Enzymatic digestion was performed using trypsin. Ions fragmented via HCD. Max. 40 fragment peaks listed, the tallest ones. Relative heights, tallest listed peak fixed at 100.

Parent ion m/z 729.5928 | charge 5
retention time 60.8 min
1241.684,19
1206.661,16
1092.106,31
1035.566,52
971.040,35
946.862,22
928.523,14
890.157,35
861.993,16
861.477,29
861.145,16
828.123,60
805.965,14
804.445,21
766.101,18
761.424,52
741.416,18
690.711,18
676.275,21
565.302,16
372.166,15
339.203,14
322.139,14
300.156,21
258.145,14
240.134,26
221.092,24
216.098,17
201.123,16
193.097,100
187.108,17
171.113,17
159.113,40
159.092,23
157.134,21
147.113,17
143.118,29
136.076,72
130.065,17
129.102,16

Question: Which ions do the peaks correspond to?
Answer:
129.102	y1-H2O
136.076	imm Y
143.118	int IG-CO
147.113	y1
159.092	imm W
159.113	int SV-CO
171.113	int IG
187.108	int SV
193.097	a2
201.123	int LS
216.098	int TN
221.092	b2
240.134	int GLS-H2O
258.145	int GLS
300.156	int ADL
322.139	b3
372.166	int NWA
565.302	y5
676.275	b6-NH3
690.711	y18^3
741.416	y13^2
761.424	y7
766.101	y20^3
804.445	y21^3
828.123	y22^3
861.145	y23^3
861.477	y23^3 13C
890.157	y24^3
946.862	y26^3
971.040	y17^2
1035.566	y18^2
1092.106	y19^2
1241.684	y22^2

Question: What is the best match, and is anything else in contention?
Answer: GYTNWAIGLSVADLIESMLKNLSRIHPVSTMVK
Match probability: 99%

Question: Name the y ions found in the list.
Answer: y1, y5, y7, y13, y17, y18, y19, y20, y21, y22, y23, y24 and y26.

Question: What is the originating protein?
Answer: L-lactate dehydrogenase B chain (LDHB, P07195), residues 247 to 279.